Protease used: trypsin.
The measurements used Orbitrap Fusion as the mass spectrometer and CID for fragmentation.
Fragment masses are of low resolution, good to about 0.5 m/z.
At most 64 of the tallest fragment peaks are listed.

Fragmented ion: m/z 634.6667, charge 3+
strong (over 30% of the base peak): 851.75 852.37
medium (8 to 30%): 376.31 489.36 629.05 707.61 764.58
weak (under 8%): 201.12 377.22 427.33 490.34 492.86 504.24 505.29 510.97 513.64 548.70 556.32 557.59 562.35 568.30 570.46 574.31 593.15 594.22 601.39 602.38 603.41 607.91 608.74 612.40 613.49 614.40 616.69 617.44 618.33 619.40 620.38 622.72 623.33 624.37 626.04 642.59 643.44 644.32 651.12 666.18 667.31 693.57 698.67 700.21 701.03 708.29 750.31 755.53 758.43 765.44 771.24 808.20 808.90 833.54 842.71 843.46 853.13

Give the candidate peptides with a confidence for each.
TVSSEDVAEMHNILK[TMT6plex] (high, 99%)

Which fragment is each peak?
y13^2 851.75; p-H2O^3 629.05; y2 489.36; b13^2 707.61; y11^2 764.58; y1 376.31; y2 iso1 490.34; b2 201.12; b6 619.40; b5 504.24; y1 iso1 377.22

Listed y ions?
y1, y2, y11 and y13.